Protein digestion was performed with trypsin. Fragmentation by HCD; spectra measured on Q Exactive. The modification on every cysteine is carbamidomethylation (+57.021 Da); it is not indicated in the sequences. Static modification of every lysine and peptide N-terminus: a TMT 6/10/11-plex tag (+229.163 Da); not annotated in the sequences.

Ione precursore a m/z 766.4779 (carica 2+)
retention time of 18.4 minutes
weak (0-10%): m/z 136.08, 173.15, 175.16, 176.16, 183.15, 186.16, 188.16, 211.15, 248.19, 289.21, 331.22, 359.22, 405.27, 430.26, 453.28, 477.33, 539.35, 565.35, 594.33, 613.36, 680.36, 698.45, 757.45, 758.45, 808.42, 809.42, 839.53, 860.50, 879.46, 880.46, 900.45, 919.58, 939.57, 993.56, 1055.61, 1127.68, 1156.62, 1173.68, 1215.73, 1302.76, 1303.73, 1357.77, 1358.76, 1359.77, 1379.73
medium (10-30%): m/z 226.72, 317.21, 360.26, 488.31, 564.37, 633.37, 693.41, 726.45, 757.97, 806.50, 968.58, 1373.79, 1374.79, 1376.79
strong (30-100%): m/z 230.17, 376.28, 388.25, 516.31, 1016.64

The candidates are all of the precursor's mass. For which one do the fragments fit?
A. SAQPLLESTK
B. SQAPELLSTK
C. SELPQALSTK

Chosen: A (SAQPLLESTK). Count the b and y ions that match: 16 for A, 12 for B and 8 for C.

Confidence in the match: 99%
Marked peaks: 230.17 whole tag, 516.31 b3, 1016.64 y7, 388.25 b2, 376.28 y1, 564.37 y3, 317.21 b1, 488.31 a3, 693.41 y4, 806.50 y5, 726.45 b5, 968.58 b7, 757.97 prec-NH3^2+, 360.26 a2, 839.53 b6, 289.21 a1, 477.33 y2, 698.45 a5, 919.58 y6, 453.28 int(PLLE), 1055.61 b8, 1127.68 y8-NH3, 183.15 int(PL-CO), 613.36 b4, 211.15 int(PL), 1215.73 y9